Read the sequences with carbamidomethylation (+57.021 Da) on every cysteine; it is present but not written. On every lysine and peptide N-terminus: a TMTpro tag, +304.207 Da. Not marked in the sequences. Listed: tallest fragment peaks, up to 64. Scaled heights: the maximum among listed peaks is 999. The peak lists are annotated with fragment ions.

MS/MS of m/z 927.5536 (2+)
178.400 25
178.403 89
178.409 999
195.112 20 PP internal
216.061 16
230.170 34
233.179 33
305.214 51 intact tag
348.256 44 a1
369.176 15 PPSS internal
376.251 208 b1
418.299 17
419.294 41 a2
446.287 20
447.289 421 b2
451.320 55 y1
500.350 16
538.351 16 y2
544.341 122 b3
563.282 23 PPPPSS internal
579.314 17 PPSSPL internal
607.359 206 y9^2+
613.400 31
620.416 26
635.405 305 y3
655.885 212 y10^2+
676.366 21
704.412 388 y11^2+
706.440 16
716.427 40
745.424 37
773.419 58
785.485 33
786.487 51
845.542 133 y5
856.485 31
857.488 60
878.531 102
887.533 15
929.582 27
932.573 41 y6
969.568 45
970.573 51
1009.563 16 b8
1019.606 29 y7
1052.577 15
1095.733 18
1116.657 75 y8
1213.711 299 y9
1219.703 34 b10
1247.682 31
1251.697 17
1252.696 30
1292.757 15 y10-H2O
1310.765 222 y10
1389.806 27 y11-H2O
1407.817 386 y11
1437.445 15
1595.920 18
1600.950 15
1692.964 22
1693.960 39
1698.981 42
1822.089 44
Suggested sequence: AAPPPPSSPLPSK - 0.99
Mods: only the fixed ones
Monoisotopic mass: 1853.0908 Da
Precursor mass error: +1.0 ppm
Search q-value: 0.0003
From protein: Ubiquitin-associated protein 2-like (UBAP2L, Q14157)
Protein positions: 447-459
Species: Homo sapiens
Termini: one end was not made by the enzyme

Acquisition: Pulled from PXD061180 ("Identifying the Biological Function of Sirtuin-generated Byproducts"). Source organism: Homo sapiens. Sample details: strain: HCT116; material: cell lysate; extract: soluble fraction after 48-58 °C heat gradient; multiplexed treatments: water control, O-acetyl-ADP-ribose, ADP-ribose, nicotinamide, NAD, AMP (1 mM each). The protease used was trypsin. Instrument = Orbitrap Fusion Lumos; fragmentation = HCD.